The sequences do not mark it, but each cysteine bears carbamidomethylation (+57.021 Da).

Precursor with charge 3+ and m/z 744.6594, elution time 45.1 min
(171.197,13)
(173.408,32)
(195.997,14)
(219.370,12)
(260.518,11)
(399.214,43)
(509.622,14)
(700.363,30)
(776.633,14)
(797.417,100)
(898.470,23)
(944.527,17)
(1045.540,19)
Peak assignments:
700.363: y6
797.417: y7 +P
399.214: y7++
898.470: y8 +T
1045.540: y9 +F
Candidates, best first: {"EFDQMEMEFFTPPELADR": "possible, 60%"}

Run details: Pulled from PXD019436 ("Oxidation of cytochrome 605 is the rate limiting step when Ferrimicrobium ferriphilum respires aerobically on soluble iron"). The sample under study is from Ferrimicrobium acidiphilum DSM 19497. Conditions of this sample: strain: DSM 19497; material: cells. Digestion protease: trypsin. Instrument: Orbitrap Fusion, HCD.